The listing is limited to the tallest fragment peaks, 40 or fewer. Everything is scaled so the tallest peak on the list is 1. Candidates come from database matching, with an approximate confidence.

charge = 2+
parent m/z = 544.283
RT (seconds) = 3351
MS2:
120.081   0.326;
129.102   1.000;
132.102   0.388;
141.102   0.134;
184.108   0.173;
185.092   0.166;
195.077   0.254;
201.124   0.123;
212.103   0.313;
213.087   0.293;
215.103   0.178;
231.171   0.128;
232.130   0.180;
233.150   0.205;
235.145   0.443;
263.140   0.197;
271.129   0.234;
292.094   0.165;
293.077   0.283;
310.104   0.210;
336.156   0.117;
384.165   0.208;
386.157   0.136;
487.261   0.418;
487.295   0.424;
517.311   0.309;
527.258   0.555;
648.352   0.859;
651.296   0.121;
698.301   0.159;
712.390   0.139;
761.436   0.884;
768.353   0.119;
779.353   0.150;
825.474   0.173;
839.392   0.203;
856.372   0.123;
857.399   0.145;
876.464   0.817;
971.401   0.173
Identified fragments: 132.102 (y1), 184.108 (a2), 185.092 (int. PD-28), 195.077 (b2-17), 212.103 (b2), 213.087 (int. PD), 233.150 (y2), 310.104 (b3-17), 487.261 (y8^2+), 517.311 (y4), 648.352 (y5), 761.436 (y6), 876.464 (y7)
Top candidate: NPDIMRQTL (prob. 0.99)
PTMs: none
Elemental formula: C45H78N14O15S
Matched intensity: 46%
Bonds covered: 7 of 8
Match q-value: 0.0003
Observed mass: 1086.551 Da
Residues the ladder does not order: R6-Q7

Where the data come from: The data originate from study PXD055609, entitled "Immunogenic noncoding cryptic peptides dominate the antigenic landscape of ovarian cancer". The sample is from Homo sapiens. Sample conditions: clinical group: metastatic ovarian cancer; extract: HLA class I immunopeptidome. Keep in mind that nobody digested this sample with a protease before measuring it. For these measurements the instrument was Orbitrap Eclipse and fragmentation was done by HCD.